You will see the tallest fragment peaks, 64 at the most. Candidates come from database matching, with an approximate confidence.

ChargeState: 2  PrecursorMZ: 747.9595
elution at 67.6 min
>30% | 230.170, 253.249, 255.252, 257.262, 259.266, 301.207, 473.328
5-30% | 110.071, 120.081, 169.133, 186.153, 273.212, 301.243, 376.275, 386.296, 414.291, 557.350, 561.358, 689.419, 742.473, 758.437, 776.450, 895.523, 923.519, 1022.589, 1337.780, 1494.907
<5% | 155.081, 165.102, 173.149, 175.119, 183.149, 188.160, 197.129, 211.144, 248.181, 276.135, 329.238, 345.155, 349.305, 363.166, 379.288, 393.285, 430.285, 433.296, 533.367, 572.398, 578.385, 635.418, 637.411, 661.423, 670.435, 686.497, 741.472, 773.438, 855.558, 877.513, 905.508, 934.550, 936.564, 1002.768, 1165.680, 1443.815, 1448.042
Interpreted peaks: 376.28: y1, 473.33: y2, 572.40: y3, 934.55: y6, 301.21: b1, 414.29: b2, 561.36: b3, 689.42: b4, 776.45: b5, 923.52: b6, 1022.59: b7, 758.44: b5-H2O, 905.51: b6-H2O, 273.21: a1, 386.30: a2, 533.37: a3, 661.42: a4, 895.52: a6, 1494.91: precursor, 345.16: internal-FQS-H2O, 363.17: internal-FQS, 120.08: imm(F), 230.17: intact tag
Likeliest peptide: [TMT6plex]-ALFQSFVPK[TMT6plex], 0.99
Modified residues: a TMT 6/10/11-plex tag on the N-terminus and a TMT 6/10/11-plex tag on K9 | Formula: C67[13C]8H117N13[15N]2O16 | Calculated mass: 1493.9012 Da | Matched intensity: 48% | Bonds covered: 8 of 8 | Source protein: Peptide chain release factor 1 (KIW84_041984, A0A9D5AQ11) | Location: 384-392

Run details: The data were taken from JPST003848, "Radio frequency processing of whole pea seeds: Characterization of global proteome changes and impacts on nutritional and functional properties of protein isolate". This one is from Lathyrus oleraceus subsp. oleraceus. Sample conditions: material: seed protein isolate. Proteins were cut into peptides with trypsin. The instrument was Q Exactive.